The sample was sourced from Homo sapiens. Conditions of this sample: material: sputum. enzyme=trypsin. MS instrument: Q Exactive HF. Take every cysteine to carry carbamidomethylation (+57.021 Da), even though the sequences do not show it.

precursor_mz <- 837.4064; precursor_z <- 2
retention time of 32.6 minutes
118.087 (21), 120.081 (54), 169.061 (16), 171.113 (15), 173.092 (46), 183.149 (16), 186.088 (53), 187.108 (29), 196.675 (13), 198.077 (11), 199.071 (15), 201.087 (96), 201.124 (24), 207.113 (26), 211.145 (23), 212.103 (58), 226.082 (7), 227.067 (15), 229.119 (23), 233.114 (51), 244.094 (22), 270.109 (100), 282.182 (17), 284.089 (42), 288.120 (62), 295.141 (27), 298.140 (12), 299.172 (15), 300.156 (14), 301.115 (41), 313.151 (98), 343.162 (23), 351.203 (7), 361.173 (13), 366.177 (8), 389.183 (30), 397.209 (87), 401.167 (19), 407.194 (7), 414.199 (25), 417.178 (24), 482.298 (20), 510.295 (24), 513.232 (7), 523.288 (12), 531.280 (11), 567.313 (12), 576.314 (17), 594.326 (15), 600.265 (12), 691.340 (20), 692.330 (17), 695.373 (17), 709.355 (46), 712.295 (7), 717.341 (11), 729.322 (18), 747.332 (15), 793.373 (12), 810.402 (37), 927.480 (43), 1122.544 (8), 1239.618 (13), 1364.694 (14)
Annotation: y1+ +V at 118.087, y2+ +D at 233.114, y3+ +Q at 361.173, y5+ +LG at 531.280, y7+ +AD at 717.341, y9+ +PL at 927.480, y12+ +PNT at 1239.618, b2+ +AE at 201.087, b3+ +S at 288.120, b7+ at 747.332, y3-H2O+ at 343.162, y4-NH3+ at 401.167, b3-H2O+ at 270.109, b4-H2O+ at 417.178, b7-H2O+ at 729.322, a2+ at 173.092, PLA internal at 282.182, PNT-H2O internal at 295.141, LGQ internal at 299.172, LAD internal at 300.156, GQD internal at 301.115, PNT internal at 313.151, PLAD internal at 397.209, DLGQ internal at 414.199, PLADL internal at 510.295, PNTPL internal at 523.288, PLADLG internal at 567.313, PNTPLA internal at 594.326, imm(F) at 120.081
Putative IDs: {"AESFPNTPLADLGQDV": "99%"}
Elemental formula: C73H112N18O27
Calculated mass: 1672.7944 Da
Protein match: Mucin-5AC (MUC5AC, P98088)
Species: Homo sapiens
Termini: one end was not made by the enzyme
Residues the ladder does not order: A1-E2, P5-T7, P8-L9, A10-D11, L12-G13